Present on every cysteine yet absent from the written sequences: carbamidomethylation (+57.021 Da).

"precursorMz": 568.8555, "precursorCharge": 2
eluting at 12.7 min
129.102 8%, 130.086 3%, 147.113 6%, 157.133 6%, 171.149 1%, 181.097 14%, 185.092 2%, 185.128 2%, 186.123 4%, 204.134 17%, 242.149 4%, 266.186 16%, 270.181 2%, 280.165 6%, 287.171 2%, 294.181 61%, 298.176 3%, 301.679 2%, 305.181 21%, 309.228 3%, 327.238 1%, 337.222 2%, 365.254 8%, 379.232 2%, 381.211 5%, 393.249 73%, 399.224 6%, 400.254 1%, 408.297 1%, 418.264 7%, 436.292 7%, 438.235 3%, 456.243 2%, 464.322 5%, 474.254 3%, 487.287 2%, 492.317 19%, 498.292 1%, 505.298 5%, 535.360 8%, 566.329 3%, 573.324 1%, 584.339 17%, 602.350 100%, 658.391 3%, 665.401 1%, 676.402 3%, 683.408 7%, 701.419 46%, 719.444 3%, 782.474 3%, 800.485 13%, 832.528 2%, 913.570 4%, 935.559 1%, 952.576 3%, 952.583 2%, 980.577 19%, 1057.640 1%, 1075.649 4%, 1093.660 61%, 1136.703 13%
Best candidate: KVYKSLITGK, 0.90
Modified residues: none
Molecular formula: C53H93N13O14
Mass error: -0.0 ppm
Share of listed intensity explained: 14%
Observed mass: 1135.696 Da
Peak assignments: 305.181 -> y3; 204.134 -> y2; 1136.703 -> parent; 129.102 -> y1-H2O; 418.264 -> y4; 147.113 -> y1; 186.123 -> y2-H2O; 719.444 -> b6; 130.086 -> y1-NH3; 832.528 -> b7; 287.171 -> y3-H2O; 487.287 -> b9-NH3 2+; 400.254 -> y4-H2O

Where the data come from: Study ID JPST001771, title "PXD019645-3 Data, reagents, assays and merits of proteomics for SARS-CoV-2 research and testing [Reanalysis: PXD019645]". Conditions of this sample: material: cells. Digestion was done with trypsin. Which instrument? Orbitrap Fusion Lumos.